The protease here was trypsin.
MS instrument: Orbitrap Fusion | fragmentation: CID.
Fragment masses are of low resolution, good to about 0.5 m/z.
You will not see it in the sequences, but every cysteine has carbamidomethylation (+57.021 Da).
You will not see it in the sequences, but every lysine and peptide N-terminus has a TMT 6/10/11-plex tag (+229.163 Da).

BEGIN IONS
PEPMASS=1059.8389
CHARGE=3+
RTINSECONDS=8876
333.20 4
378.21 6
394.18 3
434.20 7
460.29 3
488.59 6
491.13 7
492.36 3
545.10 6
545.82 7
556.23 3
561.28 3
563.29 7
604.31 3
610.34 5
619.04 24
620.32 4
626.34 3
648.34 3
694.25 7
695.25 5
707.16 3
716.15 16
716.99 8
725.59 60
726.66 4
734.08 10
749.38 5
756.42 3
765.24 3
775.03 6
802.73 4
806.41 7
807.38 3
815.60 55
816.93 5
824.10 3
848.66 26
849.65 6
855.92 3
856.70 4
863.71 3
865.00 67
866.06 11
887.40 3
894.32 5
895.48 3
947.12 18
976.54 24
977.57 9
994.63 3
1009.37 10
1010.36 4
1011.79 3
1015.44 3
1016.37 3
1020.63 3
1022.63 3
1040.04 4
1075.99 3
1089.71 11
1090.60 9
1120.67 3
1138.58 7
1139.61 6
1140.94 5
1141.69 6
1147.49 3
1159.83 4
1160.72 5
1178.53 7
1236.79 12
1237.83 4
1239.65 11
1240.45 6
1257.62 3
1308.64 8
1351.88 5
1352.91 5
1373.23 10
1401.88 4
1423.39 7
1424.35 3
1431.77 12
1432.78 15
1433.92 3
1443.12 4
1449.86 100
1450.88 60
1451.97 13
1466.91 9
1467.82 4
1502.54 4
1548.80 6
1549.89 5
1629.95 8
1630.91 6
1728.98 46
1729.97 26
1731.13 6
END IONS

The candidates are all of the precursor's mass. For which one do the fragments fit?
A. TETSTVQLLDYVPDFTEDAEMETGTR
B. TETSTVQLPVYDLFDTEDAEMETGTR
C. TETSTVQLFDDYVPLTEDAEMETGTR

Answer: C
Count the b and y ions that match: 19 for A, 22 for B and 29 for C.

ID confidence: secure
Fragment annotation: 333.20 = y3, 434.20 = y4, 460.29 = b2, 561.28 = b3, 563.29 = y5, 619.04 = b9++, 648.34 = b4, 725.59 = y13++, 734.08 = b11++, 749.38 = b5, 775.03 = y14++, 815.60 = b12++, 848.66 = b6, 849.65 = b6 isotope, 865.00 = b13++, 976.54 = b7, 977.57 = b7 isotope, 1009.37 = y9, 1010.36 = y9 isotope, 1089.71 = b8, 1090.60 = b8 isotope, 1138.58 = y10, 1139.61 = y10 isotope, 1236.79 = b9, 1237.83 = b9 isotope, 1239.65 = y11, 1240.45 = y11 isotope, 1351.88 = b10, 1423.39 = b23++, 1431.77 = y13-H2O, 1432.78 = y13-NH3, 1433.92 = y13-NH3 isotope, 1449.86 = y13, 1450.88 = y13 isotope, 1466.91 = b11, 1467.82 = b11 isotope, 1548.80 = y14, 1549.89 = y14 isotope, 1629.95 = b12, 1630.91 = b12 isotope, 1728.98 = b13, 1729.97 = b13 isotope